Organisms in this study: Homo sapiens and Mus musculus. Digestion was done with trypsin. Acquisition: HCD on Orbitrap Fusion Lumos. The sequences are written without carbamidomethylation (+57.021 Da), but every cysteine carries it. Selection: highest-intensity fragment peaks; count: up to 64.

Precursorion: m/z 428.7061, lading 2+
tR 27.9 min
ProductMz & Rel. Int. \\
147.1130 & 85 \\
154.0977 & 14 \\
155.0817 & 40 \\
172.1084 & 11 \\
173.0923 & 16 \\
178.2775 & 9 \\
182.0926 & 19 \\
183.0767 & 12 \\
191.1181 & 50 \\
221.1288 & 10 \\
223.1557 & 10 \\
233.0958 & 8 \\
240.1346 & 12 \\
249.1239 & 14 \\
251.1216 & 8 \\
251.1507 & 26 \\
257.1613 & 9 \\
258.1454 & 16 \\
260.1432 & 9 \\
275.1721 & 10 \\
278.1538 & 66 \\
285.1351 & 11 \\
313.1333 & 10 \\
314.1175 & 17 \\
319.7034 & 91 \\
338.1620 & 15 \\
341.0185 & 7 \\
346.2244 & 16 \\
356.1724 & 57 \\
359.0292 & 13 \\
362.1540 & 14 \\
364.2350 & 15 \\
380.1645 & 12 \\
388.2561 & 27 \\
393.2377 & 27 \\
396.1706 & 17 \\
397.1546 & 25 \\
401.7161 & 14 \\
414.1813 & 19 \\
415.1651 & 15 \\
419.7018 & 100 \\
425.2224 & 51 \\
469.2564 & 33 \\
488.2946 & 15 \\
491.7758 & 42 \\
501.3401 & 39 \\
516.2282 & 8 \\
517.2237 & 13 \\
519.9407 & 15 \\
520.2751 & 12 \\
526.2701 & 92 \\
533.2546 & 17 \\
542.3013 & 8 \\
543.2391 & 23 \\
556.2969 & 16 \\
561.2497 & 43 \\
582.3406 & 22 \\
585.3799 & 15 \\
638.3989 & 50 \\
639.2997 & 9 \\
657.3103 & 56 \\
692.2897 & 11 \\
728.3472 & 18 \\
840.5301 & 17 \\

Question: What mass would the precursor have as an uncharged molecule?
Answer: That works out to 855.398 Da: (m/z − 1.00728) × 2.

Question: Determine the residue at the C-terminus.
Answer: That is lysine (K).

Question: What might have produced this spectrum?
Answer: QAMTFMK
ID confidence: 99%

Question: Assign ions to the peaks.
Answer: 147.1130 y1, 278.1538 y2, 425.2224 y3, 526.2701 y4, 657.3103 y5, 728.3472 y6, 260.1432 y2-H2O, 639.2997 y5-H2O, 182.0926 b2-H2O, 183.0767 b2-NH3, 313.1333 b3-H2O, 314.1175 b3-NH3, 414.1813 b4-H2O, 415.1651 b4-NH3, 561.2497 b5-H2O, 692.2897 b6-H2O, 172.1084 a2, 419.7018 p-H2O(2+), 362.1540 int(MTF-H2O), 380.1645 int(MTF)
Likely co-fragmented peptide: AFHLLQK (2+, m/z 428.76): 275.1721 y2, 356.1724 b3, 388.2561 y3, 469.2564 b4, 501.3401 y4, 582.3406 b5, 638.3989 y5